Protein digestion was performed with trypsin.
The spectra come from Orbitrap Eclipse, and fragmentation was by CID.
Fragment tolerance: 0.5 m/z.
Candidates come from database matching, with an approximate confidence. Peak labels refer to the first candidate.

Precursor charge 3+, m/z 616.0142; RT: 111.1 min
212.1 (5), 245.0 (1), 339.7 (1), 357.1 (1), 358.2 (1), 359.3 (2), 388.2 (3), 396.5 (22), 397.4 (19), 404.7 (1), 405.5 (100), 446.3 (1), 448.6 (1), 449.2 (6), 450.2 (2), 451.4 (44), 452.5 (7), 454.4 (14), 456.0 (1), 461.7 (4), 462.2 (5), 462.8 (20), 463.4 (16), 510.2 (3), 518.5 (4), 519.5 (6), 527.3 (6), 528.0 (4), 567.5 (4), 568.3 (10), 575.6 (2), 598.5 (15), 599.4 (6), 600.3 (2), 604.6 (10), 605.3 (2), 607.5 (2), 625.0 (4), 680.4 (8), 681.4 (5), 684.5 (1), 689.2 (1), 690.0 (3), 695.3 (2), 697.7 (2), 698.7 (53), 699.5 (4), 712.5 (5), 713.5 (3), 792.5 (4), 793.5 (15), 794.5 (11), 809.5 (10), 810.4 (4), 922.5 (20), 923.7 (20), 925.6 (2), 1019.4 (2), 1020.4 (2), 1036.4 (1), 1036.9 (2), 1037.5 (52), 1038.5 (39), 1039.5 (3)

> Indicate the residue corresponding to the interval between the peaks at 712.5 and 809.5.
For a gap of 97.0, the match is proline (P), with residue mass 97.1.

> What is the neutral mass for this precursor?
It is 1845.021 Da, since (m/z − 1.00728) × 3 gives that value.

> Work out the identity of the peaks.
451.4 y1+; 598.5 y2+; 712.5 y3+; 809.5 y4+; 405.5 y4++; 462.8 y5++; 527.3 y6++; 680.4 b3+; 793.5 b4+; 922.5 b5+; 461.7 b5++; 1037.5 b6+; 519.5 b6++; 625.0 b8++; 698.7 b9++; 792.5 y4-NH3+; 452.5 y1+ isotope; 599.4 y2+ isotope; 713.5 y3+ isotope; 810.4 y4+ isotope; 1038.5 b6+ isotope

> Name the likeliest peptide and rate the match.
[TMTpro]-LDFIEDPNFK[TMTpro] [99%]

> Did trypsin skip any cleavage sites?
The peptide contains none.